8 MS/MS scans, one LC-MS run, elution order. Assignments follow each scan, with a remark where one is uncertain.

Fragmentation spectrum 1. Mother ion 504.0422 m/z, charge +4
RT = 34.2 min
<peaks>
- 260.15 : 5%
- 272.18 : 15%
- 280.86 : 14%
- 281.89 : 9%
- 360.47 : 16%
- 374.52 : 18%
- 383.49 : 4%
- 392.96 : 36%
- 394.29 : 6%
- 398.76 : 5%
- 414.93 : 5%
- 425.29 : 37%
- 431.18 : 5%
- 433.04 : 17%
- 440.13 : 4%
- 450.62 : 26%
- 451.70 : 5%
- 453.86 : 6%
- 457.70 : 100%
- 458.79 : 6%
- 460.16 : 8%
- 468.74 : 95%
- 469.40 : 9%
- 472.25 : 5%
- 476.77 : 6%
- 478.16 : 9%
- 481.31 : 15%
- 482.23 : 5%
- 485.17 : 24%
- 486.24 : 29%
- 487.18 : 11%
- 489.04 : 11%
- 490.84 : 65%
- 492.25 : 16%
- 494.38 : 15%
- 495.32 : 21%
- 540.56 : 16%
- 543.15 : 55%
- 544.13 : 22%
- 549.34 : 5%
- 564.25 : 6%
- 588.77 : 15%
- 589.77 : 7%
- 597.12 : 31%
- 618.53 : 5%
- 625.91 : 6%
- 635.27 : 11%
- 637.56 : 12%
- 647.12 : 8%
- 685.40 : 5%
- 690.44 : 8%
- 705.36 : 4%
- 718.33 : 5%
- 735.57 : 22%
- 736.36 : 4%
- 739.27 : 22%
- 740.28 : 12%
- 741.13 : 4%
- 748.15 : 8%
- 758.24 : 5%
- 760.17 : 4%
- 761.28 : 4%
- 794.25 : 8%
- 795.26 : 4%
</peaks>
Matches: none found
Measured neutral mass: 2012.140 Da

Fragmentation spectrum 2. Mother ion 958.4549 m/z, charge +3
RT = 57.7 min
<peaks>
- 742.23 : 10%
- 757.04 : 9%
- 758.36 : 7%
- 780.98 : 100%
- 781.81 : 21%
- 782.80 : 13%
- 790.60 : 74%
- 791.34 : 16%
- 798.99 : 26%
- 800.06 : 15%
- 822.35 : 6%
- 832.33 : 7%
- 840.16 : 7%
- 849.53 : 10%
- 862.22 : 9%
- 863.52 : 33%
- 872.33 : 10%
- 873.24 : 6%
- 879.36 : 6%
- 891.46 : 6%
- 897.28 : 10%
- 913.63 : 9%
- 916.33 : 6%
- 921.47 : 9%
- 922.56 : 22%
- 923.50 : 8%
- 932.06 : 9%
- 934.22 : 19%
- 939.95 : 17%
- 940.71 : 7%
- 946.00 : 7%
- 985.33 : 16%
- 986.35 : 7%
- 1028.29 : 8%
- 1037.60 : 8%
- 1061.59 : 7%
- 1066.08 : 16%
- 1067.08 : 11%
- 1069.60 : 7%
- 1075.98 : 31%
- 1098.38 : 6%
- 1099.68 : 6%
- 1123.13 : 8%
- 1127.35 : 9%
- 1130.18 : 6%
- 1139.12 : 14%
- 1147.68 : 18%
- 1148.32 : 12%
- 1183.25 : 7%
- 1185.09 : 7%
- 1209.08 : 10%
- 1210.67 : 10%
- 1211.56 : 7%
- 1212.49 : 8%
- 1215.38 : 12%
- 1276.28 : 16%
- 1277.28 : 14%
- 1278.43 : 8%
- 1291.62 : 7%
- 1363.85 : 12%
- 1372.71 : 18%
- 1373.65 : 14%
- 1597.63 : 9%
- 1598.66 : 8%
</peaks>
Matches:
1. KYESAYGTQFTPC[+57.0215]QLLLDHANNSSK picked at isotope +1 | likely
2. KYESAYGTQFTPC[+57.0215]QLLLDHANN[+0.9840]SSK | long shot
3. KYESAYGTQFTPC[+57.0215]Q[+0.9840]LLLDHANNSSK | long shot
4. KYESAYGTQFTPC[+57.0215]QLLLDHAN[+0.9840]NSSK | long shot
Measured neutral mass: 2872.343 Da (M+1 peak)
Marked peaks (best match): [(757.04, "y7"), (872.33, "y8"), (985.33, "y9"), (1098.38, "y10"), (849.53, "y15++"), (1037.60, "y18++"), (1066.08, "y19++"), (1147.68, "y20++"), (1372.71, "y24++"), (742.23, "b6"), (1028.29, "b9"), (1127.35, "b19++"), (780.98, "b7-H2O"), (822.35, "b14-H2O++"), (798.99, "y14++ or b7"), (1276.28, "b11 or b22++"), (781.81, "b7-H2O M+1"), (873.24, "y8 M+1"), (986.35, "y9 M+1")]

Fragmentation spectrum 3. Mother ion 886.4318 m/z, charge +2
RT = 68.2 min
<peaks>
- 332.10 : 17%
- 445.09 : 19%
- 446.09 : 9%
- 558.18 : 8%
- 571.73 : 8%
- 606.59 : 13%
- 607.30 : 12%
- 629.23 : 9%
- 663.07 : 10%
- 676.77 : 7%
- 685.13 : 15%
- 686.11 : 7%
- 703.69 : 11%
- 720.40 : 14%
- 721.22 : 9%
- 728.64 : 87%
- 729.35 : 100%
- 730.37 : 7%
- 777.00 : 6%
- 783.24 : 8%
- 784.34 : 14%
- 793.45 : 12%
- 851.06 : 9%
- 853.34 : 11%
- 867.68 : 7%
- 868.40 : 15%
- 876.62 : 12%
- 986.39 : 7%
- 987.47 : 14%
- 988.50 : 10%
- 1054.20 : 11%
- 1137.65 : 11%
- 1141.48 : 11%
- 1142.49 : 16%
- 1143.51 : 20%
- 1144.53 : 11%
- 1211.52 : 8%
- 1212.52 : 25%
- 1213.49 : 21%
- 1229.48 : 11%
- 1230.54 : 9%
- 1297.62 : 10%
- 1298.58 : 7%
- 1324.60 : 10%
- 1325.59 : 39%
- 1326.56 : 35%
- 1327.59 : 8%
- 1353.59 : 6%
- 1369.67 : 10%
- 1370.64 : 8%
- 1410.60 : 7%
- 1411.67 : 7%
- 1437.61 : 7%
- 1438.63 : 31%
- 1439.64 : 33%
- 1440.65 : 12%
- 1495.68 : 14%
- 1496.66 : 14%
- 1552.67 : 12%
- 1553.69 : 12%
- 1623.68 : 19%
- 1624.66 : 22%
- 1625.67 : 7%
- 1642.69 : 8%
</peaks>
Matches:
1. SMLLNGTFWNHHWK picked at isotope +1 | very likely
Calculated mass: 1769.8460 Da; Cleavages seen: 7 of 13; Measured neutral mass: 1770.849 Da (M+1 peak)
Marked peaks: [(607.30, "y4"), (1212.52, "y9"), (1326.56, "y10"), (1439.64, "y11"), (720.40, "y11++"), (1552.67, "y12"), (777.00, "y12++"), (332.10, "b3"), (445.09, "b4"), (1438.63, "b12"), (1624.66, "b13"), (1410.60, "a12"), (1213.49, "y9 M+1"), (1327.59, "y10 M+1"), (1440.65, "y11 M+1"), (1553.69, "y12 M+1"), (1625.67, "b13 M+1")]

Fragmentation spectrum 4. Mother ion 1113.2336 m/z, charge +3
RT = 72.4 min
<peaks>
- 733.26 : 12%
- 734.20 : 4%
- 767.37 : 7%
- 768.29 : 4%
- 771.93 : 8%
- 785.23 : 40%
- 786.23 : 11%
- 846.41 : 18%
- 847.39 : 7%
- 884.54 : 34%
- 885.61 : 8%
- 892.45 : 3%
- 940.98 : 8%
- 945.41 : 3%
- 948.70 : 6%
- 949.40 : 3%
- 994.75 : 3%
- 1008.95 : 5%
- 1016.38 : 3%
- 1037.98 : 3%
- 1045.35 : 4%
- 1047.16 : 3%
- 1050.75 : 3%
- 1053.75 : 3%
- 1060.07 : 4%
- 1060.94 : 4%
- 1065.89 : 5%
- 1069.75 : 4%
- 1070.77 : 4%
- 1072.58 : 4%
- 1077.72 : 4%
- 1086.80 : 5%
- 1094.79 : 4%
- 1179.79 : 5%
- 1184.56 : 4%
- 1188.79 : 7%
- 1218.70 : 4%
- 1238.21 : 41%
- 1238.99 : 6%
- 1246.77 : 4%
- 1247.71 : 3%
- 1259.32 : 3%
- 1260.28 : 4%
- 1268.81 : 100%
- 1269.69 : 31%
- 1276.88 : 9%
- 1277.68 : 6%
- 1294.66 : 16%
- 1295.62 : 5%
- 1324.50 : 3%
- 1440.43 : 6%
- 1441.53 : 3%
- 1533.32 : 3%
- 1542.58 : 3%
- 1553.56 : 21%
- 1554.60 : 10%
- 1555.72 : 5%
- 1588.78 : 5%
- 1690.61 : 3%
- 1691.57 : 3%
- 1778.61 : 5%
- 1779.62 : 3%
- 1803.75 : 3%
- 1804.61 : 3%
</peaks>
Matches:
1. P[+15.9949]GEATETVPATEQELPQPQAETAVLPMSSALK picked at isotope +1 | toss-up
2. PGEATETVP[+15.9949]ATEQELPQPQAETAVLPMSSALK picked at isotope +1 | long shot
3. PGEATETVPATEQELP[+15.9949]QPQAETAVLPMSSALK picked at isotope +1 | long shot
The site of the modification is ambiguous.
Measured neutral mass: 3336.679 Da (M+1 peak)
Marked peaks (best match): [(733.26, "y7"), (846.41, "y8"), (945.41, "y9"), (1246.77, "y12"), (884.54, "y17++"), (940.98, "y18++"), (1069.75, "y20++"), (1184.56, "y22++"), (1268.81, "y24++"), (785.23, "b15++"), (734.20, "y7 M+1"), (847.39, "y8 M+1"), (1247.71, "y12 M+1")]

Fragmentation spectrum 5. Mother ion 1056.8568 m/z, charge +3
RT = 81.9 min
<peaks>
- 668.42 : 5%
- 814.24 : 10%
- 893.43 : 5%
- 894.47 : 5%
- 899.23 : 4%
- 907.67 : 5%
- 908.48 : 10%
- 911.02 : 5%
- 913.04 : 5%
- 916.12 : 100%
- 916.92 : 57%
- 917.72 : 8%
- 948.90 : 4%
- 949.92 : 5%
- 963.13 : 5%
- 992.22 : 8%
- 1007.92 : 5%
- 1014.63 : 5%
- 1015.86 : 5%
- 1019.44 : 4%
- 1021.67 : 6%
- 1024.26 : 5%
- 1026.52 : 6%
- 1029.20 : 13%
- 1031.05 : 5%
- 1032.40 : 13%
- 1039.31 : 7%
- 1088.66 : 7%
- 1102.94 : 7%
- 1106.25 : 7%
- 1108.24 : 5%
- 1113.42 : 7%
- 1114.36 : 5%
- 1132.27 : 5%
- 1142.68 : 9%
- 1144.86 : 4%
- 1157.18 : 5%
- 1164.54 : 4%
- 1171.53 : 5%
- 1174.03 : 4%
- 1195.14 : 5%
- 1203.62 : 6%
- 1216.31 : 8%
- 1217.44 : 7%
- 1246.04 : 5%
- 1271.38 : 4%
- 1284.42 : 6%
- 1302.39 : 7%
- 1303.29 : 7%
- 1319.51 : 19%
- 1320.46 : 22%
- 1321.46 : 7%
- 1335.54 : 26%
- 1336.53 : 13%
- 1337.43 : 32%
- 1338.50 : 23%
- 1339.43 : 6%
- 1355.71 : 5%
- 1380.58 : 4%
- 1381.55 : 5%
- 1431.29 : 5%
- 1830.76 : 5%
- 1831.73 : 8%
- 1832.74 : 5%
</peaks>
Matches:
1. QDEIEHLQASSVPPDSVPSLQSMGFLLDK picked at isotope +1 | toss-up
Measured neutral mass: 3167.549 Da (M+1 peak)
Marked peaks: [(1335.54, "y12"), (668.42, "y12++"), (916.12, "y17++"), (1337.43, "b12"), (893.43, "y8-NH3"), (1319.51, "b12-H2O"), (1320.46, "b12-NH3"), (1321.46, "b12-NH3 M+1"), (1336.53, "y12 M+1"), (1338.50, "b12 M+1")]

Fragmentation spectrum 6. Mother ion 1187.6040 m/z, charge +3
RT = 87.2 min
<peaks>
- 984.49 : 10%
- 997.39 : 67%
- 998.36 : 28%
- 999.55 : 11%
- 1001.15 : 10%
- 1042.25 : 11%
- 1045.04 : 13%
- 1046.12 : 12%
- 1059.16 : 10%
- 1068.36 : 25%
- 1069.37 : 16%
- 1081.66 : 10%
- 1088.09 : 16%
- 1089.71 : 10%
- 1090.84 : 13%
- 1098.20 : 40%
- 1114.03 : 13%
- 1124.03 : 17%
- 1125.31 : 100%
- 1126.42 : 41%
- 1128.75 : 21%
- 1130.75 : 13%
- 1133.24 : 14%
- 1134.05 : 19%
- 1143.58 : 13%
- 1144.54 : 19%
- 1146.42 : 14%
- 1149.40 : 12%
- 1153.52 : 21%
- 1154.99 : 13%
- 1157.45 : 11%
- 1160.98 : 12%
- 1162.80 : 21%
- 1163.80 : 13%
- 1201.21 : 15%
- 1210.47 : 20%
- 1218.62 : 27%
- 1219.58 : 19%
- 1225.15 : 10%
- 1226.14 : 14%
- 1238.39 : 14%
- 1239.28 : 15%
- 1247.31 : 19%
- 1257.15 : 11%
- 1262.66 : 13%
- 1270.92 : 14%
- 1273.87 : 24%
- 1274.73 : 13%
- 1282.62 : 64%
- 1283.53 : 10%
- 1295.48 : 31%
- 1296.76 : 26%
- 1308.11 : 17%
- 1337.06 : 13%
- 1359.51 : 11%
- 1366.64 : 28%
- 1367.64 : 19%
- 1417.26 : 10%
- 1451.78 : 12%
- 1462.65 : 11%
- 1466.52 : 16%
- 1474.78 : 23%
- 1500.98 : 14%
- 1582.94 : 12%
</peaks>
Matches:
1. ISNLKENTLYQFQVSAMNIAGLGAPSTVSECFK | very likely
Calculated mass: 3559.7691 Da; Cleavages seen: 8 of 32; Measured neutral mass: 3559.790 Da
Marked peaks: [(997.39, "y9"), (1068.36, "y10"), (1125.31, "y11"), (1295.48, "y13"), (1366.64, "y14"), (984.49, "b17++"), (1098.20, "b19++"), (1218.62, "b22++"), (1247.31, "b23++"), (1282.62, "b24++"), (1474.78, "b28++"), (1582.94, "b30++"), (1462.65, "y15-NH3"), (998.36, "y9 M+1"), (1069.37, "y10 M+1"), (1126.42, "y11 M+1"), (1367.64, "y14 M+1")]

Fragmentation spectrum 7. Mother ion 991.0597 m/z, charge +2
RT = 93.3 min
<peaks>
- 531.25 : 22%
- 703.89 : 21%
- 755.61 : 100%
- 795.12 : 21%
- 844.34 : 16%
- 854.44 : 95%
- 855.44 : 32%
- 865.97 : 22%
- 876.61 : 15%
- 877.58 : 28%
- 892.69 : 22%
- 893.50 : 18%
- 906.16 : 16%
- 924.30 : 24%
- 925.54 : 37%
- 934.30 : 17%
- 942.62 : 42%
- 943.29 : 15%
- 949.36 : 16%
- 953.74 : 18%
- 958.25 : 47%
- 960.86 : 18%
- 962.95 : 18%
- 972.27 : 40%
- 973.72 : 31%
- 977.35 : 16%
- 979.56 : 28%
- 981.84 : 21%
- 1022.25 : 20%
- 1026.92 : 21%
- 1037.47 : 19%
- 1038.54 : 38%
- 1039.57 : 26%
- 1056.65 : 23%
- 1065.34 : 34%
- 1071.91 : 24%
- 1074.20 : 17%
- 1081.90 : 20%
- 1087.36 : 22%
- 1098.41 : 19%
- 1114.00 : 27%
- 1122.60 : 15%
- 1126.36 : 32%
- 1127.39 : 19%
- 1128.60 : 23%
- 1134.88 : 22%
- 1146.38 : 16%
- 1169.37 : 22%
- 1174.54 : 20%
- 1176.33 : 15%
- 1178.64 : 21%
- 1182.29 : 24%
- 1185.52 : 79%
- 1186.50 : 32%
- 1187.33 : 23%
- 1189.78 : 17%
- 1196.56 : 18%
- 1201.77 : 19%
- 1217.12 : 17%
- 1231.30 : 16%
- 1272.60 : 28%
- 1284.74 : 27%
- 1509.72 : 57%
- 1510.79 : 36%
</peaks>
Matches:
1. INQDPQ[+0.9840]VM[+15.9949]LAPLISIALK | long shot
2. INQ[+0.9840]DPQVM[+15.9949]LAPLISIALK | long shot
3. IN[+0.9840]QDPQVM[+15.9949]LAPLISIALK | long shot
4. INQDPQVM[+15.9949]LAPLISIALK picked at isotope +1 | long shot
Measured neutral mass: 1980.105 Da
Marked peaks (best match): [(531.25, "y5"), (854.44, "y8"), (925.54, "y9"), (1038.54, "y10"), (1185.52, "y11"), (1284.74, "y12"), (1510.79, "y14"), (877.58, "y16++"), (943.29, "b8"), (981.84, "parent-H2O++"), (855.44, "y8 M+1"), (1039.57, "y10 M+1"), (1186.50, "y11 M+1")]

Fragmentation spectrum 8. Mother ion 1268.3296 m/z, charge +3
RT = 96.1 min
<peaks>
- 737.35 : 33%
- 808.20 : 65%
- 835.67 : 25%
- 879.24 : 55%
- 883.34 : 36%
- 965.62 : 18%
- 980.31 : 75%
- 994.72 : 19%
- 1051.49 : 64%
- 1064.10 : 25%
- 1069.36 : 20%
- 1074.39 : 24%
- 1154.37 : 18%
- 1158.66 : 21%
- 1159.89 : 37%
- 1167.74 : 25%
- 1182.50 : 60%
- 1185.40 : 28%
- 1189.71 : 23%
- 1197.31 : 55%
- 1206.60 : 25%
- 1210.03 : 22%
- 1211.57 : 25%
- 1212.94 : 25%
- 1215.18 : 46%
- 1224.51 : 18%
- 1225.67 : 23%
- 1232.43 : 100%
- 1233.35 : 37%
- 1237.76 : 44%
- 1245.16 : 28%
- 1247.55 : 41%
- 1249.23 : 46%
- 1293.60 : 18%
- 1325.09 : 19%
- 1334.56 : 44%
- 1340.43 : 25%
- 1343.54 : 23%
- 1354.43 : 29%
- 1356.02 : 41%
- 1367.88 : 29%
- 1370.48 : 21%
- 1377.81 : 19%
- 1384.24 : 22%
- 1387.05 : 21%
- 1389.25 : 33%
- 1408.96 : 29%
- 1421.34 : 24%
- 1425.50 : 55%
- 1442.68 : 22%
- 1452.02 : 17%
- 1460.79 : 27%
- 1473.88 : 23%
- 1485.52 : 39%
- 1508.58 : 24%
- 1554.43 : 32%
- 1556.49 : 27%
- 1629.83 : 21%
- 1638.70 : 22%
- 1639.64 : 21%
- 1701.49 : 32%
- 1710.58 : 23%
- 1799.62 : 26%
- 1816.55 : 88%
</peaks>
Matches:
1. TLLSITTGGSGSMYSLQGVHGDMNVILWPIQSGILR picked at isotope +1 | long shot
2. TLLSITTGGSGSMYSLQGVHGDMN[+0.9840]VILWPIQSGILR | long shot
3. TLLSITTGGSGSMYSLQ[+0.9840]GVHGDMNVILWPIQSGILR | long shot
Deamidation and a 13C precursor both add about 1 Da.
Measured neutral mass: 3801.967 Da (M+1 peak)
Marked peaks (best match): [(883.34, "y8"), (1182.50, "y10"), (1206.60, "b13"), (1701.49, "b33++"), (1377.81, "y12-NH3"), (1245.16, "b25-H2O++"), (1556.49, "b30-H2O++"), (1508.58, "y28++ or b29++")]

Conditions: The proteins underwent trypsin digestion. The experiment used CID for fragmentation. Low-resolution MS/MS; allow 0.5 m/z on fragment masses.